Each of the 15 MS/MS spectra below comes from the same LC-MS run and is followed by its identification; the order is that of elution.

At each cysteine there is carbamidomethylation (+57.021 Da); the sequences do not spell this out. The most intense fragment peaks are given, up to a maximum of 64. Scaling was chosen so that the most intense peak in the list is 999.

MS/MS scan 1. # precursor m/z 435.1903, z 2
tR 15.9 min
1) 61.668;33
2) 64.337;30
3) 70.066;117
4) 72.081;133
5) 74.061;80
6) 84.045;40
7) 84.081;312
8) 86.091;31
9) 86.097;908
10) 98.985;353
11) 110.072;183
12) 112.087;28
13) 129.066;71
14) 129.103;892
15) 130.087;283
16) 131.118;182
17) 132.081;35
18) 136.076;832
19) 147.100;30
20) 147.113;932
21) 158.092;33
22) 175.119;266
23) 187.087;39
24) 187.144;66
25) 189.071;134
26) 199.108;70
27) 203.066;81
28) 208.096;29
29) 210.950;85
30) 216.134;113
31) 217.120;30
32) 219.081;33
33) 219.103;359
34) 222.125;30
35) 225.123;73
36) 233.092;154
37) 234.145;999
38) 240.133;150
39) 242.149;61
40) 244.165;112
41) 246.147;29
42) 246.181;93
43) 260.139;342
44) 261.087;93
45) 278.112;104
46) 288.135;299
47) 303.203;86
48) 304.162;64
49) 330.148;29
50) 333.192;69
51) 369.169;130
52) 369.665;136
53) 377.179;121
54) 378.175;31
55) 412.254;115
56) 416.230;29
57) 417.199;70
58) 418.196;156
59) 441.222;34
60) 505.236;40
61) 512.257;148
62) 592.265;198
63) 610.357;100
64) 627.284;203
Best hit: YNSQSDR
Estimated confidence: 90%
Close rivals: NYSTNDR, probability 10%
Different peptides fit this precursor.
Modified residues: none
Fragment matches, assuming the first: 84.05 [imm Q-NH3]; 112.09 [imm R-NH3]; 136.08 [imm Y]; 158.09 [y1-NH3]; 175.12 [y1]; 261.09 [b2-NH3]; 278.11 [b2]; 377.18 [y3]; 505.24 [y4]; 592.27 [y5]

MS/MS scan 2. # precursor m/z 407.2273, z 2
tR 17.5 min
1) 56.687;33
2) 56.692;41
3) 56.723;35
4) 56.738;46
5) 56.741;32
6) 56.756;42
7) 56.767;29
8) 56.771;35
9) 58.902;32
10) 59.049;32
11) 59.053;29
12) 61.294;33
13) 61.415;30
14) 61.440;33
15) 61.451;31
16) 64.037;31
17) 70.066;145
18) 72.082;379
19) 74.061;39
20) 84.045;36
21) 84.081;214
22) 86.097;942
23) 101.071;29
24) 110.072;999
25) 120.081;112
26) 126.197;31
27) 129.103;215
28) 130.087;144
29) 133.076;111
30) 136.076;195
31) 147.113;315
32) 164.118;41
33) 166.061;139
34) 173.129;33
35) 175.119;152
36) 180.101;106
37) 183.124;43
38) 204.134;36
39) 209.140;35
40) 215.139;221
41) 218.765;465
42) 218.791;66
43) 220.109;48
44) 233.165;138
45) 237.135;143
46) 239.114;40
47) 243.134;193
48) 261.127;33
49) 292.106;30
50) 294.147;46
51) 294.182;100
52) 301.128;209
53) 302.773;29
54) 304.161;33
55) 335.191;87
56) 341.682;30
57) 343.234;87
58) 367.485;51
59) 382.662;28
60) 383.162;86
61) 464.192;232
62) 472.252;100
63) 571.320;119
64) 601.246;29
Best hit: LEVHTSK
Estimated confidence: 90%
Close rivals: n/a
Modified residues: none
Fragment matches: 72.08 [imm V]; 74.06 [imm T]; 84.05 [imm E-H2O]; 84.08 [imm K-NH3]; 86.10 [imm L/I]; 110.07 [imm H]; 129.10 [y1-H2O]; 130.09 [y1-NH3]; 147.11 [y1]; 209.14 [int VH-CO]; 215.14 [a2]; 237.14 [int VH]; 239.11 [int HT]; 243.13 [b2]; 335.19 [y3]; 341.68 [y6-H2O++]; 472.25 [y4]; 571.32 [y5]

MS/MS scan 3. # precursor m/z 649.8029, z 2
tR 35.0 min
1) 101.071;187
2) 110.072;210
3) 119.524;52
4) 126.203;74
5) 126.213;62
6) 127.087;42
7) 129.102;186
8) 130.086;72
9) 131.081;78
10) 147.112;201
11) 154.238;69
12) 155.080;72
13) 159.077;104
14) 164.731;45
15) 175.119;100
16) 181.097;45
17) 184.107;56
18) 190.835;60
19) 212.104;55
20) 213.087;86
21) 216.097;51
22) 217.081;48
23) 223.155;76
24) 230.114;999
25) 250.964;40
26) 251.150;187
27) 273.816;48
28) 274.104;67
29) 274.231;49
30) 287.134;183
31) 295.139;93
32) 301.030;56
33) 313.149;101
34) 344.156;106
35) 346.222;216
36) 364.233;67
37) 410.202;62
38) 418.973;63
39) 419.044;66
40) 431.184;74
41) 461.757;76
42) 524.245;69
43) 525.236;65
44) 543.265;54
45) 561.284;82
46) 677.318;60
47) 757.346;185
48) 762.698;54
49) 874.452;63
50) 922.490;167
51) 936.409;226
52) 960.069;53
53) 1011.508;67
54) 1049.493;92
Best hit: AGTPTNPASASGGPN
Estimated confidence: 90%
Close rivals: n/a
Modified residues: none
Fragment matches: 101.07 [a2]; 212.10 [b3-H2O]; 213.09 [y2-NH3]; 216.10 [int ASG]; 230.11 [b3]; 287.13 [y3]; 295.14 [int PTN-H2O]; 313.15 [int PTN]; 344.16 [y4]; 410.20 [b5-H2O]; 431.18 [y5]; 524.25 [b6-H2O]; 525.24 [b6-NH3]; 757.35 [y9]

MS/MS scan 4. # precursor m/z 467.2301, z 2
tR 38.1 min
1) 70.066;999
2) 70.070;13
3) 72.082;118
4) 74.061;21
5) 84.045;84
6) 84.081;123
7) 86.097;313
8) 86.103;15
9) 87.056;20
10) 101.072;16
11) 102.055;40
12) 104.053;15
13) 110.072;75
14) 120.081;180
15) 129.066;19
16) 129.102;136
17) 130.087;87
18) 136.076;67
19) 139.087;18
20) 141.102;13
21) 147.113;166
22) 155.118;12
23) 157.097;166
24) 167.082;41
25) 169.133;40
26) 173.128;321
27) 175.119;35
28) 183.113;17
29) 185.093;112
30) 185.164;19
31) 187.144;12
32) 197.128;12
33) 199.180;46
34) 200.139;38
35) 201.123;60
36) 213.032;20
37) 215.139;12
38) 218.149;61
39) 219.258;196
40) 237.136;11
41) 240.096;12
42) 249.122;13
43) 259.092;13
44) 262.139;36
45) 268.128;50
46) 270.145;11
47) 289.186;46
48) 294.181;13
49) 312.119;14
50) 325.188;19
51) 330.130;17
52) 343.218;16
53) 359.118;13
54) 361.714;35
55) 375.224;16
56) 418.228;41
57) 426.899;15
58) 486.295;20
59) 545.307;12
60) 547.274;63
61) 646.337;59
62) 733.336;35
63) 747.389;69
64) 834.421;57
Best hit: SLENDLDK
Estimated confidence: 90%
Close rivals: n/a
Modified residues: none
Fragment matches: 84.05 [imm E-H2O]; 84.08 [imm K-NH3]; 86.10 [imm L/I]; 87.06 [imm N]; 102.06 [imm E]; 129.10 [y1-H2O]; 130.09 [y1-NH3]; 147.11 [y1]; 173.13 [a2]; 183.11 [b2-H2O]; 201.12 [b2]; 262.14 [y2]; 359.12 [int END]; 375.22 [y3]; 733.34 [y6]

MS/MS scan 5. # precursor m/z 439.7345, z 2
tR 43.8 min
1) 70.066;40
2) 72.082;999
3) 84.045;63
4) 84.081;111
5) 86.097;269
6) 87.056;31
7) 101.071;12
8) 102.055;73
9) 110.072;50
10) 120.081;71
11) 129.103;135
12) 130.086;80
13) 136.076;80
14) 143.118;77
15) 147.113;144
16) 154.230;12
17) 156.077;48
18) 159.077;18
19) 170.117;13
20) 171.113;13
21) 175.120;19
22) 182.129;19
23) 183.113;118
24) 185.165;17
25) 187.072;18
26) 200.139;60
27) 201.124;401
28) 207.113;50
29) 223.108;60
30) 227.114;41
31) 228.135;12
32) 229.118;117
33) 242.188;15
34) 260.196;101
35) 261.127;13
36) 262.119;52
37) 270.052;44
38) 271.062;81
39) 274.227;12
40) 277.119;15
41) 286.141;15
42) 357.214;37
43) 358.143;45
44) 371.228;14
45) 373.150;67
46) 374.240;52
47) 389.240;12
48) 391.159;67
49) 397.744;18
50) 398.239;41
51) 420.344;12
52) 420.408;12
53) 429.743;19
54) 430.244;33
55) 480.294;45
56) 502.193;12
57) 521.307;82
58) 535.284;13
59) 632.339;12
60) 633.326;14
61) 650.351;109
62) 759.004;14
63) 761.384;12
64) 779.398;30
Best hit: VEEFNLK
Estimated confidence: 99%
Close rivals: n/a
Modified residues: none
Fragment matches: 72.08 [imm V]; 84.05 [imm E-H2O]; 84.08 [imm K-NH3]; 86.10 [imm L/I]; 87.06 [imm N]; 102.06 [imm E]; 120.08 [imm F]; 129.10 [y1-H2O]; 130.09 [y1-NH3]; 147.11 [y1]; 200.14 [int NL-CO]; 201.12 [a2]; 228.14 [int NL]; 229.12 [b2]; 242.19 [y2-H2O]; 260.20 [y2]; 262.12 [int FN]; 277.12 [int EF]; 357.21 [y3-NH3]; 373.15 [int EFN-H2O]; 374.24 [y3]; 391.16 [int EFN]; 521.31 [y4]; 632.34 [y5-H2O]; 633.33 [y5-NH3]; 650.35 [y5]; 761.38 [y6-H2O]; 779.40 [y6]

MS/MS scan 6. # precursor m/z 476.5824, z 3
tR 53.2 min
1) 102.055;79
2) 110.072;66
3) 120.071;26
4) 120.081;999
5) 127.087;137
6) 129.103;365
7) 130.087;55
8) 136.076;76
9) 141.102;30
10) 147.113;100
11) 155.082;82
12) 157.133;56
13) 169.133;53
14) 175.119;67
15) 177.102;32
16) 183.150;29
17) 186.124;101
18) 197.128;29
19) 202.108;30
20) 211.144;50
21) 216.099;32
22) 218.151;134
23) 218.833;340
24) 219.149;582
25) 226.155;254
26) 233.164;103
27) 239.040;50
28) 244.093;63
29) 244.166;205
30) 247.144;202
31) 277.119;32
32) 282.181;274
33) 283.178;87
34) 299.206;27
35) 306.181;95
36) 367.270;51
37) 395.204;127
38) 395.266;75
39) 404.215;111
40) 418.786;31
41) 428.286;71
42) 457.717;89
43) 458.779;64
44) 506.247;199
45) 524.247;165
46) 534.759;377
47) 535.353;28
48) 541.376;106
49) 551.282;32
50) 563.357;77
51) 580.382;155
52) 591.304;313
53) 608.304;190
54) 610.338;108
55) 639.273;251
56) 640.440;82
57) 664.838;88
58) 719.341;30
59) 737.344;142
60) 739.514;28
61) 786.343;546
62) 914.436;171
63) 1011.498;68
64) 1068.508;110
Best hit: VFLGPKFDEYGR
Estimated confidence: 99%
Close rivals: n/a
Modified residues: none
Fragment matches: 102.06 [imm E]; 120.08 [imm F]; 127.09 [int GP-CO]; 136.08 [imm Y]; 155.08 [int GP]; 175.12 [y1]; 219.15 [a2]; 226.16 [int PK]; 247.14 [b2]; 283.18 [int GPK]; 395.20 [y3]; 457.72 [y7++]; 506.25 [y8++]; 524.25 [y4]; 534.76 [y9++]; 591.30 [y10++]; 639.27 [y5]; 664.84 [y11++]; 786.34 [y6]; 914.44 [y7]; 1011.50 [y8]; 1068.51 [y9]

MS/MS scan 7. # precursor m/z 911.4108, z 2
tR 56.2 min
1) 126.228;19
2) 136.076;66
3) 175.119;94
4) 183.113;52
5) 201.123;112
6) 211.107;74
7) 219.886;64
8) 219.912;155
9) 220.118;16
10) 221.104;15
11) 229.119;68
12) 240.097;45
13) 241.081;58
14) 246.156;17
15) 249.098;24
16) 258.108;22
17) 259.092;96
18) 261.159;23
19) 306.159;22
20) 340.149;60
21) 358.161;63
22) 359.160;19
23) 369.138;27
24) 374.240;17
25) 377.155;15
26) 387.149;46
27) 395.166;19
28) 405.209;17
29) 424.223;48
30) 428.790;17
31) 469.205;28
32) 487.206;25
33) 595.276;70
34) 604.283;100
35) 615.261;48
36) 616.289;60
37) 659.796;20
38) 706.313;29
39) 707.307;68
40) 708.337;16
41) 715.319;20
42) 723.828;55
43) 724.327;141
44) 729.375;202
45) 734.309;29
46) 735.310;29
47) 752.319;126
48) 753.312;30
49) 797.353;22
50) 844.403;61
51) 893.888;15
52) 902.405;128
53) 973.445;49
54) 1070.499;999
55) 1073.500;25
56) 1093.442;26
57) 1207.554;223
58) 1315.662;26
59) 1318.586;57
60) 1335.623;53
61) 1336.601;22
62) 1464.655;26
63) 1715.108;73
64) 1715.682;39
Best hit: EVEEQHPEDLFYMR
Estimated confidence: 99%
Close rivals: n/a
Modified residues: none
Fragment matches: 136.08 [imm Y]; 175.12 [y1]; 201.12 [a2]; 211.11 [b2-H2O]; 229.12 [b2]; 240.10 [int EQ-H2O]; 241.08 [int EE-H2O]; 258.11 [int EQ]; 259.09 [int EE]; 261.16 [int LF]; 306.16 [y2]; 340.15 [b3-H2O]; 358.16 [b3]; 369.14 [int EEQ-H2O]; 377.16 [int EQH-H2O]; 387.15 [int EEQ]; 395.17 [int EQH]; 424.22 [int LFY]; 487.21 [b4]; 595.28 [y9-H2O++]; 604.28 [y9++]; 615.26 [b5]; 616.29 [y4]; 659.80 [y10-NH3++]; 723.83 [y11-H2O++]; 724.33 [y11-NH3++]; 729.38 [y5]; 734.31 [b6-H2O]; 752.32 [b6]; 797.35 [y12++]; 844.40 [y6]; 902.41 [precursor-H2O++]; 973.45 [y7]; 1070.50 [y8]; 1093.44 [b9]; 1207.55 [y9]; 1318.59 [y10-NH3]; 1335.62 [y10]; 1464.66 [y11]

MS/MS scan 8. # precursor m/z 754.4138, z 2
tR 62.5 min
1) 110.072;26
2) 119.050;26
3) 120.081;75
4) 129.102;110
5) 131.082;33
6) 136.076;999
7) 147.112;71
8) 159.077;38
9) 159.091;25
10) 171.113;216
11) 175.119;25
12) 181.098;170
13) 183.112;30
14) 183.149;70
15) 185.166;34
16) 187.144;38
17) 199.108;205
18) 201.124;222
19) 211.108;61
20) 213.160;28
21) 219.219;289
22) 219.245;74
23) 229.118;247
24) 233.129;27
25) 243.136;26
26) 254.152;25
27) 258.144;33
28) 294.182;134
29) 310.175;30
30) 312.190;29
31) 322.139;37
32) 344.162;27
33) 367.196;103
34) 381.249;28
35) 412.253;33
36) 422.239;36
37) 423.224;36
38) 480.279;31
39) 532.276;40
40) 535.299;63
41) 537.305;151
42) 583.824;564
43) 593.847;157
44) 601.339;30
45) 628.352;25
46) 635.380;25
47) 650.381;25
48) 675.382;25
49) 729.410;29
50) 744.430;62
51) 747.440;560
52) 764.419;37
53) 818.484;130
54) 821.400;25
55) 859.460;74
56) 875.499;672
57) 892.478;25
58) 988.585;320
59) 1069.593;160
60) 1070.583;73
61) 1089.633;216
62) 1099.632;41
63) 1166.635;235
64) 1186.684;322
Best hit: SAYPTLGAPLGLGYK
Estimated confidence: 99%
Close rivals: n/a
Modified residues: none
Fragment matches: 129.10 [y1-H2O]; 131.08 [a2]; 136.08 [imm Y]; 147.11 [y1]; 159.08 [b2]; 171.11 [int LG]; 181.10 [int PT-H2O]; 199.11 [int PT]; 294.18 [int PTL-H2O]; 310.18 [y2]; 312.19 [int PTL]; 322.14 [b3]; 367.20 [y3]; 381.25 [int PLGL]; 480.28 [y4]; 537.31 [y5]; 593.85 [y12++]; 601.34 [int PLGLGY]; 650.38 [y6]; 675.38 [y13++]; 747.44 [y7]; 818.48 [y8]; 875.50 [y9]; 988.59 [y10]; 1089.63 [y11]; 1186.68 [y12]
Another precursor seems to contribute: EVLPPIDLVEQQK (2+), giving 229.12 [b2]; 532.28 [y4]; 744.43 [y6]; 764.42 [b7]; 1069.59 [y9]; 1166.64 [y10]

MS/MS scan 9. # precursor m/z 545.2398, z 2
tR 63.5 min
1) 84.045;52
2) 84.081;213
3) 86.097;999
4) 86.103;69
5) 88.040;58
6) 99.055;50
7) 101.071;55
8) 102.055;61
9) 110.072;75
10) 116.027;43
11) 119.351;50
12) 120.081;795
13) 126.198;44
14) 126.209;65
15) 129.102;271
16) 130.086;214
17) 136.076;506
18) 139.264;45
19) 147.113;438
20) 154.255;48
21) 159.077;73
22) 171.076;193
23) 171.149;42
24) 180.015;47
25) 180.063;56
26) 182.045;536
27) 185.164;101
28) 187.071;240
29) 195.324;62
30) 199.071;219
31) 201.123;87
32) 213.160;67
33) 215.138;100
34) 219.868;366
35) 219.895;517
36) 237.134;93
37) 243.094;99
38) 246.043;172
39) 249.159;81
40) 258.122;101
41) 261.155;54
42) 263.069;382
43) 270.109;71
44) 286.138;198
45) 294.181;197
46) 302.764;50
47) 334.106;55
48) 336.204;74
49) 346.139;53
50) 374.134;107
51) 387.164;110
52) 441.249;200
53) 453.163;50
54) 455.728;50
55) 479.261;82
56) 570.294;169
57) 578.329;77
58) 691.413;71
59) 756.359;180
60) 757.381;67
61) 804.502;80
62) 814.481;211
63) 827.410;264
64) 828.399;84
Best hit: DM(ox)AWEFFK
Estimated confidence: 99%
Close rivals: n/a
Modified residues: oxidation on M2
Fragment matches: 84.05 [imm E-H2O]; 84.08 [imm K-NH3]; 88.04 [a1]; 102.06 [imm E]; 120.08 [imm F]; 129.10 [y1-H2O]; 130.09 [y1-NH3]; 147.11 [y1]; 199.07 [b2-CH4SO]; 263.07 [b2]; 270.11 [b3-CH4SO]; 294.18 [y2]; 334.11 [b3]; 387.16 [int AWE]; 441.25 [y3]; 570.29 [y4]; 827.41 [y6]

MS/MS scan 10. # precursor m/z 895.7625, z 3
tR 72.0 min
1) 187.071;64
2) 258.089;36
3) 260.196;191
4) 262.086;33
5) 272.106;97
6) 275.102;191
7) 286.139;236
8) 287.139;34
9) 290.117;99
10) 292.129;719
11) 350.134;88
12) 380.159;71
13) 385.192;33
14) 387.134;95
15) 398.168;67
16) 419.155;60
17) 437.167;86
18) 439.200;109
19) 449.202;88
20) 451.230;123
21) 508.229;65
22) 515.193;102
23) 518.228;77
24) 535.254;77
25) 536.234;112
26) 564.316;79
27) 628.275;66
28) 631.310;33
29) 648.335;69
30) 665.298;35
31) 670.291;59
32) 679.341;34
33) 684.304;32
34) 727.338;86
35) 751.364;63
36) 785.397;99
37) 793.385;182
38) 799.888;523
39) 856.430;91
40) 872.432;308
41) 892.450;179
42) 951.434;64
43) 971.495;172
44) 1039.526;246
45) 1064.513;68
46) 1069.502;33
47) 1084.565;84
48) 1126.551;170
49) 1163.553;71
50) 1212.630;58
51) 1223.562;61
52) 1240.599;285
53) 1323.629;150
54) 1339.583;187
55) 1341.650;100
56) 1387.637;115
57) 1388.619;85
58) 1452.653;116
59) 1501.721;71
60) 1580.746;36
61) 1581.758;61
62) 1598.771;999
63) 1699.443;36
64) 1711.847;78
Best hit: YQFSYGEVIPCEQLVSHLCDIK
Estimated confidence: 99%
Close rivals: n/a
Modified residues: only the fixed ones
Fragment matches: 187.07 [int GE]; 258.09 [int PC]; 260.20 [y2]; 275.10 [b2-NH3]; 286.14 [int GEV]; 292.13 [b2]; 350.13 [int YGE]; 380.16 [int FSY-H2O]; 387.13 [int PCE]; 398.17 [int FSY]; 437.17 [int SYGE]; 439.20 [b3]; 449.20 [int YGEV]; 515.19 [int PCEQ]; 518.23 [y4-NH3]; 535.25 [y4]; 628.28 [int PCEQL]; 631.31 [y5-NH3]; 648.34 [y5]; 751.36 [y12++]; 785.40 [y6]; 799.89 [y13++]; 856.43 [y14++]; 872.43 [y7]; 971.50 [y8]; 1069.50 [b9-H2O]; 1084.57 [y9]; 1212.63 [y10]; 1501.72 [y12]; 1580.75 [y13-H2O]; 1581.76 [y13-NH3]; 1598.77 [y13]; 1711.85 [y14]
Another precursor seems to contribute: AMSIM(ox)NSFVNDIFER (2+), giving 290.12 [b3]; 451.23 [y3]; 564.32 [y4]; 679.34 [y5]; 793.39 [y6]; 892.45 [y7]; 1039.53 [y8]; 1126.55 [y9]; 1240.60 [y10]; 1387.64 [y11]

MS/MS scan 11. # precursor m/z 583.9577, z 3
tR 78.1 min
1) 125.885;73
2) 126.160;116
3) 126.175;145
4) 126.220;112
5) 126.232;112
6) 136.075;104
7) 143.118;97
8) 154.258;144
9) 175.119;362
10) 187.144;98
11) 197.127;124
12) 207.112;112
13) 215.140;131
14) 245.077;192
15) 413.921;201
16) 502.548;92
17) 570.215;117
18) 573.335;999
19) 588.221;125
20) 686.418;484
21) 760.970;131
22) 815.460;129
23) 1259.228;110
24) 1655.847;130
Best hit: EDVDELSFEIGDLIR
Estimated confidence: 90%
Close rivals: n/a
Modified residues: none
Fragment matches: 175.12 [y1]; 245.08 [b2]; 573.34 [y5]; 588.22 [b5]; 686.42 [y6]; 815.46 [y7]

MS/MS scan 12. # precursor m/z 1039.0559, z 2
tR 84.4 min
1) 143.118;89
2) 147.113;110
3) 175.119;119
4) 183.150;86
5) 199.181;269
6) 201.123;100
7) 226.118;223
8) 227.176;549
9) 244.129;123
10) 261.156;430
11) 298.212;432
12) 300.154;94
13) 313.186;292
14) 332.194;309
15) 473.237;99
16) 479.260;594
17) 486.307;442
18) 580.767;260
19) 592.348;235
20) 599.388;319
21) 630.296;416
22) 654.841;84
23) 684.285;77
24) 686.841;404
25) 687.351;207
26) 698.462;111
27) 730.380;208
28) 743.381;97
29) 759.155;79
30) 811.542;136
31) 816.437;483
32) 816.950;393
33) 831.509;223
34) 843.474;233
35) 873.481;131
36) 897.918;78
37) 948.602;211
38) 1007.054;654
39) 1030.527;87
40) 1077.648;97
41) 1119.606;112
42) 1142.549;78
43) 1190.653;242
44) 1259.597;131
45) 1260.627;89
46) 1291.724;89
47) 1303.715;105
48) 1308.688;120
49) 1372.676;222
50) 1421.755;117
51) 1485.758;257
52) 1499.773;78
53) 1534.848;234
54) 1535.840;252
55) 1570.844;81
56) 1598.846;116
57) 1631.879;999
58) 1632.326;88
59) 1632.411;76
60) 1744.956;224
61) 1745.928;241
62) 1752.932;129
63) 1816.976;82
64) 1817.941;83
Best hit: M(ox)LAEDELRDAVLLIFANK
Estimated confidence: 99%
Close rivals: n/a
Modified residues: oxidation on M1
Fragment matches: 147.11 [y1]; 244.13 [y2-NH3]; 261.16 [y2]; 332.19 [y3]; 479.26 [y4]; 486.31 [y9-NH3++]; 580.77 [b10++]; 592.35 [y5]; 630.30 [b11++]; 686.84 [b12++]; 743.38 [b13++]; 873.48 [y15++]; 1007.05 [precursor-CH4SO++]; 1030.53 [precursor-NH3++]; 1259.60 [b11]; 1308.69 [b12-CH4SO]; 1372.68 [b12]; 1485.76 [b13]; 1534.85 [b14-CH4SO]; 1535.84 [b14-CH4SO iso1]; 1570.84 [a14]; 1598.85 [b14]; 1745.93 [b15]; 1816.98 [b16]

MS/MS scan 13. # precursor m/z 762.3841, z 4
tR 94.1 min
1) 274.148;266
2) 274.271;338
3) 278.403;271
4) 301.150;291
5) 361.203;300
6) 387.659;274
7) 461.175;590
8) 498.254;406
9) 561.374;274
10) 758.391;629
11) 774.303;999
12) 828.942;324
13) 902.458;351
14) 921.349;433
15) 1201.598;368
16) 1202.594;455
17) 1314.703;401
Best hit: HEYSEQM(ox)VATVVTQLLDALQYLHWR
Estimated confidence: 90%
Close rivals: n/a
Modified residues: oxidation on M7
Fragment matches: 361.20 [y2]; 387.66 [b6++]; 461.18 [b7++]; 498.25 [y3]; 774.30 [b6]; 828.94 [y13++]; 902.46 [y6]; 921.35 [b7]; 1201.60 [y9]; 1202.59 [y9 iso1]; 1314.70 [y10]

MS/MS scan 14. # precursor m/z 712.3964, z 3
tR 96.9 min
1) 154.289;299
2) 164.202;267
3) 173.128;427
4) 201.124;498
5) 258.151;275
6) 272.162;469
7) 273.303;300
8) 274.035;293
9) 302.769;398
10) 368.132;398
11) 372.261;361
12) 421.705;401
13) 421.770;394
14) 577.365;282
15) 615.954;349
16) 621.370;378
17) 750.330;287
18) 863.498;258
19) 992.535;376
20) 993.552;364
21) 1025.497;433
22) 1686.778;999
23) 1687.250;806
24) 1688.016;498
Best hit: SIAITPATQFLEELAVYLR
Estimated confidence: 90%
Close rivals: n/a
Modified residues: none
Fragment matches: 173.13 [a2]; 201.12 [b2]; 272.16 [b3]; 621.37 [y5]; 863.50 [y7]; 992.54 [y8]

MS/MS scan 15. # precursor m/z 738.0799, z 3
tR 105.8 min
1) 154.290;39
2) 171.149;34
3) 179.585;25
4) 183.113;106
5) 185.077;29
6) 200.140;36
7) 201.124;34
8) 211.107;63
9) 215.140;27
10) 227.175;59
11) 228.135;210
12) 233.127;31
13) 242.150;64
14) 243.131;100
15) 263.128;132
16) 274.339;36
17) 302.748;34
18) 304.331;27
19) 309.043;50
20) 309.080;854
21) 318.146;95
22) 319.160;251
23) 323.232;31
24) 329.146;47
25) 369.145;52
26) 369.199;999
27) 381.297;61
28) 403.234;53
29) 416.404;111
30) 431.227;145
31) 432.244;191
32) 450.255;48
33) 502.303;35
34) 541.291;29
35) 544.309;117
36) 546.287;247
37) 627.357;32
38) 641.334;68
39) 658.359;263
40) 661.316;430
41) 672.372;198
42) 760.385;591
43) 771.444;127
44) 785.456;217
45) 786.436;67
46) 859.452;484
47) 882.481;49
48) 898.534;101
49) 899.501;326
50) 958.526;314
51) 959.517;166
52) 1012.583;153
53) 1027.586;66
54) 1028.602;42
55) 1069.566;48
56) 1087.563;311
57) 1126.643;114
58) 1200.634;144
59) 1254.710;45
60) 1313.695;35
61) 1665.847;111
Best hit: INPYGLIQILEVVVDNIGDK
Estimated confidence: 99%
Close rivals: n/a
Modified residues: none
Fragment matches: 200.14 [a2]; 211.11 [b2-NH3]; 227.18 [int LI]; 228.14 [b2]; 242.15 [int IQ]; 318.15 [int PYG]; 319.16 [y3]; 329.15 [int VDN]; 431.23 [int PYGL]; 432.24 [y4]; 544.31 [int PYGLI]; 546.29 [y5]; 641.33 [b6-NH3]; 658.36 [b6]; 661.32 [y6]; 672.37 [int PYGLIQ]; 760.39 [y7]; 771.44 [b7]; 859.45 [y8]; 882.48 [b8-NH3]; 899.50 [b8]; 958.53 [y9]; 1012.58 [b9]; 1069.57 [y10-H2O]; 1087.56 [y10]; 1200.63 [y11]; 1254.71 [b11]

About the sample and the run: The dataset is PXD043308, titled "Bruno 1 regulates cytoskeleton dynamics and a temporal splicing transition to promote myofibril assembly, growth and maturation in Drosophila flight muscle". The sample material stems from Drosophila melanogaster. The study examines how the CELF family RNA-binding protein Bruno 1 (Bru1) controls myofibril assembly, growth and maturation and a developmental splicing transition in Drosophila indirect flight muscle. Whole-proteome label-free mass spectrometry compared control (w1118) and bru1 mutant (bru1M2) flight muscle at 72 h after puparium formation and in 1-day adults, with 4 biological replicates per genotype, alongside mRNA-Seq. Dissected flight muscle (30 flies per sample) processed with iST kit (trypsin); peptides separated on 25 cm C18 nanoLC column, 100 min gradient; Q Exactive HF, data-dependent top-10 acquisition, label-free. Sample details: material: flight muscle. Proteolysis was carried out with trypsin. The measurements used Q Exactive HF as the mass spectrometer and HCD for fragmentation.